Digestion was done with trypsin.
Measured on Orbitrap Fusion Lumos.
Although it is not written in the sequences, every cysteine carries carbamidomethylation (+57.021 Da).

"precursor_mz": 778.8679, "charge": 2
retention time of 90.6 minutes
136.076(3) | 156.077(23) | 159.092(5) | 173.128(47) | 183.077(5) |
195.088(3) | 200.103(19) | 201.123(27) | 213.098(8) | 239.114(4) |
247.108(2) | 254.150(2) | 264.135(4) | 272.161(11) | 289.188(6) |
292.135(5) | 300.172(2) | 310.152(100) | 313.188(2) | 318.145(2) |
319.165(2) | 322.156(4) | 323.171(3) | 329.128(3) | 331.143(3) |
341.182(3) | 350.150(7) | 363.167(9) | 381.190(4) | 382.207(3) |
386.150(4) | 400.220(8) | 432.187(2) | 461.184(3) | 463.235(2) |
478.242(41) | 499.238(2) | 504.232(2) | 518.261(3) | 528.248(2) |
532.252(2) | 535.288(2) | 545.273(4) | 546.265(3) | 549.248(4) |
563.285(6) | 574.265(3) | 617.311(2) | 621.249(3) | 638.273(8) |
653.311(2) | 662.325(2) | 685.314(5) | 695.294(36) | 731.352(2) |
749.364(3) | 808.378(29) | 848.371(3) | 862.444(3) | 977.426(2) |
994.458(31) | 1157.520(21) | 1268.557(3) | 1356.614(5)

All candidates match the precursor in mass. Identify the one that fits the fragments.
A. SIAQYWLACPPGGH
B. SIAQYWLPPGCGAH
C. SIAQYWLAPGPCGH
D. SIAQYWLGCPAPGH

Candidate D: SIAQYWLGCPAPGH. Matched b and y ions stand at 13 for A, 12 for B, 13 for C and 17 for D.

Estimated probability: 0.99
Fragment matches: y1 (156.077) | y2 (213.098) | y3 (310.152) | y4 (381.190) | y5 (478.242) | y6 (638.273) | y7 (695.294) | y8 (808.378) | y9 (994.458) | y10 (1157.520) | y12 (1356.614) | b2 (201.123) | b3 (272.161) | b4 (400.220) | b5 (563.285) | b6 (749.364) | b7 (862.444) | y2-H2O (195.088) | y11-NH3 (1268.557) | b3-H2O (254.150) | b4-H2O (382.207) | b5-H2O (545.273) | b6-H2O (731.352) | a2 (173.128) | a5 (535.288) | internal-AQ (200.103) | internal-WL (300.172) | internal-IAQ (313.188) | internal-YW-CO (322.156) | internal-PAPG (323.171) | internal-CPA (329.128) | internal-LGC (331.143) | internal-YW (350.150) | internal-AQY (363.167) | internal-GCPA (386.150) | internal-YWL (463.235) | internal-AQYW (549.248) | immonium Y (136.076) | immonium W (159.092)